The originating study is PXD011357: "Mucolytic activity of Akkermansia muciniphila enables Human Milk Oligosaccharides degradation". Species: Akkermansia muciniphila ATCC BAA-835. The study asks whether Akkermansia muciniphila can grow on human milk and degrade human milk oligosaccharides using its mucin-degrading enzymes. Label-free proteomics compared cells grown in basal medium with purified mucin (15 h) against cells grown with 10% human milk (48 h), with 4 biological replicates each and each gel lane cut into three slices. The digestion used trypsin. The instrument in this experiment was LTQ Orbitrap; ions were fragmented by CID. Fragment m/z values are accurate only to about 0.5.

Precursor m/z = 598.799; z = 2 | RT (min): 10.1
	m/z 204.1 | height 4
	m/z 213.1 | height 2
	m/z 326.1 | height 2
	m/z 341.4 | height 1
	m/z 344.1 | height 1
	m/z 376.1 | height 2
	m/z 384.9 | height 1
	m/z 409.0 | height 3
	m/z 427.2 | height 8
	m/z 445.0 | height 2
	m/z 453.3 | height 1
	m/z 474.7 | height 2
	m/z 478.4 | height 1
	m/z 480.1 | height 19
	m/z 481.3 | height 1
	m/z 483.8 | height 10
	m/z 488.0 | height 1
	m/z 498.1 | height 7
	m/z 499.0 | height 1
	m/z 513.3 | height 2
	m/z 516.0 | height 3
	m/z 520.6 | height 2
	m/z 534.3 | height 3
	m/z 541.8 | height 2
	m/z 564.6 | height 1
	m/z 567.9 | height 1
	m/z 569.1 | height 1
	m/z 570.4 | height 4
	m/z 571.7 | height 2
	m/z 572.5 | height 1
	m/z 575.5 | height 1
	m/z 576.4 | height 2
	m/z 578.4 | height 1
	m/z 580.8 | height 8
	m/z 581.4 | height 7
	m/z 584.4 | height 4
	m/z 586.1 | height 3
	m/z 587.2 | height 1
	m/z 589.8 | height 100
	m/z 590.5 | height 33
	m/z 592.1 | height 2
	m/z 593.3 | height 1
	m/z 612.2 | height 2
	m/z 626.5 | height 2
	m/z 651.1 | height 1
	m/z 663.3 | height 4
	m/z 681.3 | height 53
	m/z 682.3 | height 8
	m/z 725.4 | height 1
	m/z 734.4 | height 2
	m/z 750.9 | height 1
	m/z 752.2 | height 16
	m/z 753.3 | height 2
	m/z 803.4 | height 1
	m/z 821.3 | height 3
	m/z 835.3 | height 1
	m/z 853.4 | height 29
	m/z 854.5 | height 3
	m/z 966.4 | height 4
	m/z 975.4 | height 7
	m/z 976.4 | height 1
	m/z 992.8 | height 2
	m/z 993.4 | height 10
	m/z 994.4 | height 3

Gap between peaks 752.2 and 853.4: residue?
It works out to 101.2, which fits threonine (T) (residue mass 101.0).

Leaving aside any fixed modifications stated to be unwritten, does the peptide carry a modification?
No modifications to list.

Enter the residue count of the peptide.
12 residues in total.

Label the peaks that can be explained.
204.1 y2
427.2 b4-H2O
445.0 b4
483.8 y10(2+)
498.1 b5-H2O
499.0 b5-H2O+i
534.3 y11(2+)
589.8 p-H2O(2+)
663.3 y7-H2O
681.3 y7
682.3 y7+i
734.4 y8-H2O
752.2 y8
753.3 y8+i
821.3 b8
853.4 y9
854.5 y9+i
966.4 y10
975.4 b10-H2O
976.4 b10-H2O+i
993.4 b10
994.4 b10+i

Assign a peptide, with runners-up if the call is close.
* ETITAPAHGDGK (high)